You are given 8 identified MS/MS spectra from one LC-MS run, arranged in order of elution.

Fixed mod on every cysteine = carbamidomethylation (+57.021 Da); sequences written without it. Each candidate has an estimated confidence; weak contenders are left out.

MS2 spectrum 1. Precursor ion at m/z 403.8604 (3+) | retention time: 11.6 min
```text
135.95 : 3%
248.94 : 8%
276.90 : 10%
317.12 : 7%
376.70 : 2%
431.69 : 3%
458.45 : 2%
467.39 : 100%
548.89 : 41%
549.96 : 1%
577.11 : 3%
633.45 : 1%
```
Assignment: IYANDAHSYR, 90%
Protein match: Threonine--tRNA ligase (thrS, B2UMJ4)
Assignments: 135.95 is Y immonium | 248.94 is a2 | 276.90 is b2 | 317.12 is y5++ | 431.69 is y7++ | 467.39 is y8++ | 548.89 is y9++ | 577.11 is b5

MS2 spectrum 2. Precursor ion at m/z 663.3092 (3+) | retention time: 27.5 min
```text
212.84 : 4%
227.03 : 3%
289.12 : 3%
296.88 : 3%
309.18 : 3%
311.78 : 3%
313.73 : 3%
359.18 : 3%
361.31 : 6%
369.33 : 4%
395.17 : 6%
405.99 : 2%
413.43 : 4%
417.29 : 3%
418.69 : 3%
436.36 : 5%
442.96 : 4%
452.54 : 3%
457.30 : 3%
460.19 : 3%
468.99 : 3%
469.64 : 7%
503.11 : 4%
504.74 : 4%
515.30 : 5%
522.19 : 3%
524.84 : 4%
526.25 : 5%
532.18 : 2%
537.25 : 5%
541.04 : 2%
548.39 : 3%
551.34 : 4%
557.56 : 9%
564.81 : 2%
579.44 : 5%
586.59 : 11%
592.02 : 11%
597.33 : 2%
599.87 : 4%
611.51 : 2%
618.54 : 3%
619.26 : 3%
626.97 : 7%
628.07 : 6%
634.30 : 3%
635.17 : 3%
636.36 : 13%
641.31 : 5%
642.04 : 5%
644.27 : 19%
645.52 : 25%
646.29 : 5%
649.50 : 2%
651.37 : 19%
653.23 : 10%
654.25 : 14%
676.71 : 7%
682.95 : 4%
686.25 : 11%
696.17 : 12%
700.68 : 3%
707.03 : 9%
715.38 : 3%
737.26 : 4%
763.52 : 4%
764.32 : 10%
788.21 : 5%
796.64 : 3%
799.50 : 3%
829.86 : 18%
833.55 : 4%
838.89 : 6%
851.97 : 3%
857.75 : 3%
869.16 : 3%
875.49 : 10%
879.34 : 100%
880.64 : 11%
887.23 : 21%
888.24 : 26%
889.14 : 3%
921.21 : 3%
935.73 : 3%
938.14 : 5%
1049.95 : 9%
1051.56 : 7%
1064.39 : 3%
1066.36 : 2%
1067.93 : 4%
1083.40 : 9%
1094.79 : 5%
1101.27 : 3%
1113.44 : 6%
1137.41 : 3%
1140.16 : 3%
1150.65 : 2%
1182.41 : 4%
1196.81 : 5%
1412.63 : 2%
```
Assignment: VLVMDTEVYSNTGGQCSK, 99%
Protein match: Pyruvate flavodoxin/ferredoxin oxidoreductase domain protein (Amuc_0799, B2UQ98)
Assignments: 522.19 is y4 | 551.34 is y10++ | 592.02 is y11-H2O++ | 636.36 is y6 | 641.31 is b6-H2O | 707.03 is y13-H2O++ | 737.26 is y7 | 764.32 is y14-H2O++ | 829.86 is y15-H2O++ | 838.89 is y15++ | 879.34 is y16-H2O++ | 887.23 is b8 | 888.24 is y16++ | 1083.40 is y10-H2O | 1137.41 is b10

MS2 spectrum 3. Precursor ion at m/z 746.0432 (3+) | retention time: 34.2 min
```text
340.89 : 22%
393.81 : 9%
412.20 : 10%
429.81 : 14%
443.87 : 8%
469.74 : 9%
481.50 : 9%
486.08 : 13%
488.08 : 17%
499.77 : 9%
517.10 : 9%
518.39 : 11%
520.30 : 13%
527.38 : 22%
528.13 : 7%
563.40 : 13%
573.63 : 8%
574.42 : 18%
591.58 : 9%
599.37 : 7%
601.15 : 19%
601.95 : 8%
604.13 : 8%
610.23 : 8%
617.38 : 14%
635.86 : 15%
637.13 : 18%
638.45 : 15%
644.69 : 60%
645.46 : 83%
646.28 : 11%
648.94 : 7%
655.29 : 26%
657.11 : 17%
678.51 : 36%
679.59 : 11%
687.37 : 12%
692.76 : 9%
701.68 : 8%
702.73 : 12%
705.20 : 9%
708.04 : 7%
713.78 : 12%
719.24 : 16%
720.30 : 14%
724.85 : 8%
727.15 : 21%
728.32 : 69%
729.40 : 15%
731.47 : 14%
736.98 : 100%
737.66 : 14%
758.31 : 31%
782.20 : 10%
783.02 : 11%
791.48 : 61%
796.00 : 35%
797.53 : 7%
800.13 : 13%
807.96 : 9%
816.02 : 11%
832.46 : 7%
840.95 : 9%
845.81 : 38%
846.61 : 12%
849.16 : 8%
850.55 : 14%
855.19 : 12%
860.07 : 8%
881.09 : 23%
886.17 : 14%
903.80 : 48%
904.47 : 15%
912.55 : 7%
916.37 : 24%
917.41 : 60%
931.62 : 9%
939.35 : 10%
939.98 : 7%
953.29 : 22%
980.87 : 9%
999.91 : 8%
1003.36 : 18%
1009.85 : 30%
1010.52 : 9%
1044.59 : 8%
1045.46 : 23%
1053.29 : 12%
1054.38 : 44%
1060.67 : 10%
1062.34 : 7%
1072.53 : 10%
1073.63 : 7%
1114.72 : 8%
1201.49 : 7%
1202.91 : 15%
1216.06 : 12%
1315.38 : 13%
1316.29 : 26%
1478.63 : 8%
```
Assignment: EAASAPQPEPSVDAQIQDALAK, 99%
Protein match: Uncharacterized protein (Amuc_0126, B2ULS6)
Assignments: 412.20 is b5-H2O | 443.87 is y8++ | 517.10 is y5 | 527.38 is b6 | 645.46 is y6 | 646.28 is y6 iso1 | 655.29 is b7 | 678.51 is y13++ | 758.31 is y7 | 791.48 is y15++ | 903.80 is y17++ | 939.98 is y18++ | 1009.85 is b20++ | 1054.38 is y21++ | 1072.53 is y10 | 1073.63 is y10 iso1 | 1478.63 is b15

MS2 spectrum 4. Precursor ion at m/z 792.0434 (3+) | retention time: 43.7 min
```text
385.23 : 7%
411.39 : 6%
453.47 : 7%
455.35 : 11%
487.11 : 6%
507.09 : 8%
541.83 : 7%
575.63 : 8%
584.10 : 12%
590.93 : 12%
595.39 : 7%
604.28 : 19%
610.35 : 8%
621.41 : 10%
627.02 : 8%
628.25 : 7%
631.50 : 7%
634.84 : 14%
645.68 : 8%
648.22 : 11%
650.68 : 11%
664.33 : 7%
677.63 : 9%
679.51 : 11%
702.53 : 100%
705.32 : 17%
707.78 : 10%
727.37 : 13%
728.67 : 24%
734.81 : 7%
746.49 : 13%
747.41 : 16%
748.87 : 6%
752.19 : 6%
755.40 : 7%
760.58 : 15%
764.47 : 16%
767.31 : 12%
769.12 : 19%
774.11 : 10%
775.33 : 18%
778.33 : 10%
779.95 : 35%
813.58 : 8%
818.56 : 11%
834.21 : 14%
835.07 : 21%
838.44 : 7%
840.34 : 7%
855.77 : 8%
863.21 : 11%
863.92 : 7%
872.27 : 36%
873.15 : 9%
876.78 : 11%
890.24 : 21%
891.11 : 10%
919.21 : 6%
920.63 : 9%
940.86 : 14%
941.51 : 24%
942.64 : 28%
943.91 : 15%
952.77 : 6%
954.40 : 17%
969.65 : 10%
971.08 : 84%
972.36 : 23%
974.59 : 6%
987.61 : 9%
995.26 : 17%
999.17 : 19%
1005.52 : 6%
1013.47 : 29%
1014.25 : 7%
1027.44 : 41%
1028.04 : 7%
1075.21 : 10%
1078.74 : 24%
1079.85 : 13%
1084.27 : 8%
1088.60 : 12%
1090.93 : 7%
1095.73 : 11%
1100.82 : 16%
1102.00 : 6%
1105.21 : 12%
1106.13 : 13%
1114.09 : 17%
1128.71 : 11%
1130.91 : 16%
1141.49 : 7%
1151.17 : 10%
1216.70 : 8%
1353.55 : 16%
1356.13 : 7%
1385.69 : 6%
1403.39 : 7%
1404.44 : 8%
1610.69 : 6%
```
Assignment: NSYETNYVPVTDEDVMSVLAK, 99%
Protein match: ATPase AAA-2 domain protein (Amuc_0059, B2ULB6)
Assignments: 584.10 is b10++ | 604.28 is y11++ | 634.84 is b11++ | 648.22 is y6 | 702.53 is y13++ | 747.41 is y7 | 863.92 is b15++ | 872.27 is b7 | 873.15 is b7 iso1 | 940.86 is y17++ | 954.40 is b8-NH3 | 971.08 is b8 | 1005.52 is y18++ | 1013.47 is b18-H2O++ | 1130.91 is y20++ | 1385.69 is y13-H2O | 1610.69 is b14-NH3

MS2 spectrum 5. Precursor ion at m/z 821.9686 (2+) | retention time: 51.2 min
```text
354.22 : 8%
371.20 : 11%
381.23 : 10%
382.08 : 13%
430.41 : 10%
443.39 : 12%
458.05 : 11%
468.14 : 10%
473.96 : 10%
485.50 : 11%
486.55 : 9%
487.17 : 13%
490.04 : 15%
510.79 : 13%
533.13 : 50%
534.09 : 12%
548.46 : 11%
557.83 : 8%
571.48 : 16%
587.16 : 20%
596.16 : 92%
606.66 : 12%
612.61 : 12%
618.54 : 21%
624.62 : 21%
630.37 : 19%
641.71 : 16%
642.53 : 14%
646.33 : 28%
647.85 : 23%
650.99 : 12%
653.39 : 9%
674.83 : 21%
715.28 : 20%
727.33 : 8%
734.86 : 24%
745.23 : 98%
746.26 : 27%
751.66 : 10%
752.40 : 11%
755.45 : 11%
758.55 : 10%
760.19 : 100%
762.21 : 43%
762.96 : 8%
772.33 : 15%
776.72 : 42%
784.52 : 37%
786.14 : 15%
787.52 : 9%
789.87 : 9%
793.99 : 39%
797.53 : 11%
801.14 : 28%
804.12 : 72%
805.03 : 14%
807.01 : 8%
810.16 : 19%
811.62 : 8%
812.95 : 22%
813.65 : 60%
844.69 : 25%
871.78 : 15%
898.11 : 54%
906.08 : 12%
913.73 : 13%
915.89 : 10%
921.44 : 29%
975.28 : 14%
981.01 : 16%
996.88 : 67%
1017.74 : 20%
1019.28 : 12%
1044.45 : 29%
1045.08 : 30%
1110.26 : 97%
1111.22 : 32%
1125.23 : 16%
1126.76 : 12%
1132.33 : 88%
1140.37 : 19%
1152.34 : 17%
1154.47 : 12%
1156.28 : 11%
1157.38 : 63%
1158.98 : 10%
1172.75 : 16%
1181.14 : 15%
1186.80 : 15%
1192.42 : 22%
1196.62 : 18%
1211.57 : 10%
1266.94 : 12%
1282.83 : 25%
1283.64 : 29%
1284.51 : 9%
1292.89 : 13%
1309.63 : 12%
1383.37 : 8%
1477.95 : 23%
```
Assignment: LDQEIEAVVLSISVK, 99%
Protein match: 30S ribosomal protein S1 (Amuc_0247, B2UME1)
Assignments: 458.05 is a4 or y9++ | 468.14 is b4-H2O | 533.13 is y5 | 534.09 is y5 iso1 | 646.33 is y6 | 727.33 is y7-H2O | 745.23 is y7 | 746.26 is y7 iso1 | 812.95 is precursor-H2O++ | 813.65 is precursor-NH3++ | 898.11 is b8 | 1044.45 is y10 | 1110.26 is b10 | 1111.22 is b10 iso1 | 1157.38 is y11

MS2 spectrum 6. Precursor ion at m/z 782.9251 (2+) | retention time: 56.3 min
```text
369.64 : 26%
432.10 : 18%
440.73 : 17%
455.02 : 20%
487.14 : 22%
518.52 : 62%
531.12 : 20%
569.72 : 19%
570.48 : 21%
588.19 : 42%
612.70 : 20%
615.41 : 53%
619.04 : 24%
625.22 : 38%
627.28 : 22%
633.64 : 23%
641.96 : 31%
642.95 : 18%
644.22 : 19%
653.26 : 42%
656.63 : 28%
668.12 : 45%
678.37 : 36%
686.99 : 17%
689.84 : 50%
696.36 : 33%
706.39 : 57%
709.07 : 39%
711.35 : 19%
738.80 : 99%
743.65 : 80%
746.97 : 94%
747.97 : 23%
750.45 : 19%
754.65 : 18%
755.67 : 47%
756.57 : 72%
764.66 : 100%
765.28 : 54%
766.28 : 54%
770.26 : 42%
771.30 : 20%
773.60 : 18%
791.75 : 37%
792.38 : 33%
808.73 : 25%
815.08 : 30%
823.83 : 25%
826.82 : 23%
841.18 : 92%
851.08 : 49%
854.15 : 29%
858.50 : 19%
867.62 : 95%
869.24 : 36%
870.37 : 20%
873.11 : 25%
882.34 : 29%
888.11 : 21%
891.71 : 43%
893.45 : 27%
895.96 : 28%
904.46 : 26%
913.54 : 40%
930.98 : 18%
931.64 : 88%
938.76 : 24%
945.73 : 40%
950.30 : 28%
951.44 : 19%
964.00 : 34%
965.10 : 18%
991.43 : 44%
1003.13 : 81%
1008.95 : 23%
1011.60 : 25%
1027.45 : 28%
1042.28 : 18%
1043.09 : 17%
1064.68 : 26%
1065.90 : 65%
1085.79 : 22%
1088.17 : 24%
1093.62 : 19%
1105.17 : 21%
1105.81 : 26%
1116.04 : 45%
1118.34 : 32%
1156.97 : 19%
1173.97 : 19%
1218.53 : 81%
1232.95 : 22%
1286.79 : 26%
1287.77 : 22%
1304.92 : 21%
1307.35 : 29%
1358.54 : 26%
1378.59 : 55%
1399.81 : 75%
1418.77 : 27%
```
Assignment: SVCINSIISSMLLK, 90%
Protein match: Cell divisionFtsK/SpoIIIE (Amuc_2076, B2UPB4)
Assignments: 432.10 is a4 | 487.14 is y4-NH3 or y9-H2O++ | 644.22 is b6-NH3 | 678.37 is y6 | 689.84 is y12++ | 904.46 is y8 | 991.43 is y9 | 1218.53 is y11 | 1378.59 is y12 | 1418.77 is b13

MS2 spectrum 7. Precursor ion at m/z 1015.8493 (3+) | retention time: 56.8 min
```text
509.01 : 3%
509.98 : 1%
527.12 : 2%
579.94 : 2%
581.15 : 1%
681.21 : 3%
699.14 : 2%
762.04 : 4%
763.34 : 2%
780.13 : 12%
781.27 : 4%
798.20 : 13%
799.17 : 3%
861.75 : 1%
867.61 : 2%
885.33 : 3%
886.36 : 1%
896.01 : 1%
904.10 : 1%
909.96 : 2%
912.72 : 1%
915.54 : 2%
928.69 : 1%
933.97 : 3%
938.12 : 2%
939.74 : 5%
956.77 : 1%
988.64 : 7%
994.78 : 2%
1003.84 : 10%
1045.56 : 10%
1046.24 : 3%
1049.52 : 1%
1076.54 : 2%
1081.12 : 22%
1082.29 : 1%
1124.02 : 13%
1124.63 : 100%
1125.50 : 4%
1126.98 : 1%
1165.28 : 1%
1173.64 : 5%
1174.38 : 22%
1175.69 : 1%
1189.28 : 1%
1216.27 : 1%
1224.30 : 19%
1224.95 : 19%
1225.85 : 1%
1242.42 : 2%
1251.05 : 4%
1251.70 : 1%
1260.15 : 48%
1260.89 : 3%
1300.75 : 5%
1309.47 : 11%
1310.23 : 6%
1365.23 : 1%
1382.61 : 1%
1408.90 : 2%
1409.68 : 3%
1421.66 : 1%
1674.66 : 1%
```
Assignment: EVAQVATVSANWDAEIGNIIAEAM(+15.99)DKVGK, 90%
Protein match: Chaperonin GroEL (groEL, B2UKV8)
Assignments: 527.12 is b5 | 798.20 is b8 | 799.17 is b8 iso1 | 885.33 is b9 | 886.36 is b9 iso1 | 988.64 is y18++ | 1045.56 is y19++ | 1081.12 is y20++ | 1124.63 is y21++ | 1173.64 is y11-NH3 | 1174.38 is y22++ | 1224.30 is y23++ | 1260.15 is y24++ | 1300.75 is y25-H2O++ | 1309.47 is y25++ | 1409.68 is y27++

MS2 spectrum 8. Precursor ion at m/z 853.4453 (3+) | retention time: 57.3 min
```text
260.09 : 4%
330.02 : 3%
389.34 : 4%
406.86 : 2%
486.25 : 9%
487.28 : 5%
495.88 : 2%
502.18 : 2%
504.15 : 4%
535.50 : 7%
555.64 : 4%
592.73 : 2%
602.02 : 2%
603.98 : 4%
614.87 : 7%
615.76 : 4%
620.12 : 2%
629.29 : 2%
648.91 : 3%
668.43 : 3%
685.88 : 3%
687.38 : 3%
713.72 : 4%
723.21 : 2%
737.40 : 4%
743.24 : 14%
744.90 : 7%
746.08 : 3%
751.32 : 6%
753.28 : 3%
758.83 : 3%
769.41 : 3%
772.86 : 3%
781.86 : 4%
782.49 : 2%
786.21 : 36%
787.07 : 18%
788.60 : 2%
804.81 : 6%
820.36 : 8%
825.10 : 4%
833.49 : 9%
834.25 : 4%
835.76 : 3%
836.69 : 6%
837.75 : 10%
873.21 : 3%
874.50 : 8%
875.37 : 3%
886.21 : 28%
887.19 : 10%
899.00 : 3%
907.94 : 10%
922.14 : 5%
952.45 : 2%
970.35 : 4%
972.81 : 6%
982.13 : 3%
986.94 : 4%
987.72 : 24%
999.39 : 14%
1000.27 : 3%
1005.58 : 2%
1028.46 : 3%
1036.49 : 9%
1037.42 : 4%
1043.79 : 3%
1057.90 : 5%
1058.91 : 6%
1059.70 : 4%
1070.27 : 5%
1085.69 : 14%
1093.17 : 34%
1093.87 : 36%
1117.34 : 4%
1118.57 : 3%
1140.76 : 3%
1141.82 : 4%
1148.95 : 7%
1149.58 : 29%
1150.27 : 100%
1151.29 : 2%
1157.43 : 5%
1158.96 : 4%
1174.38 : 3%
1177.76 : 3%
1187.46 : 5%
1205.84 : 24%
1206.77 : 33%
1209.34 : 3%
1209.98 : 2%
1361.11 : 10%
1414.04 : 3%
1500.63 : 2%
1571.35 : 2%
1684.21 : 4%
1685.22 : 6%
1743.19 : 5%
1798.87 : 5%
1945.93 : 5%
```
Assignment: AGM(+15.99)LDDPAVLAQSSQALMEQLLLK, 99%
Protein match: Chaperone protein HtpG (htpG, B2UP42)
Assignments: 260.09 is y2 | 486.25 is y4 | 504.15 is b5 | 743.24 is y6 | 744.90 is y13++ | 786.21 is b16++ | 874.50 is y7 | 875.37 is y7 iso1 | 886.21 is b9 | 887.19 is b9 iso1 | 922.14 is y17++ | 987.72 is y8 | 999.39 is b10 | 1000.27 is b10 iso1 | 1085.69 is y20++ | 1093.87 is b21++ | 1150.27 is b22++ | 1206.77 is b23++ | 1500.63 is b15

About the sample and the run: Origin (species): Akkermansia muciniphila ATCC BAA-835. The sample: strain: Muc T (ATCC BAA-835); material: cells; genotype: wild type; medium: basal medium with 0.5% purified mucin; time: 15 h. Proteins were proteolysed with trypsin. Mass spectrometer: LTQ Orbitrap. Fragmentation method: CID. Fragment masses are of low resolution, good to about 0.5 m/z.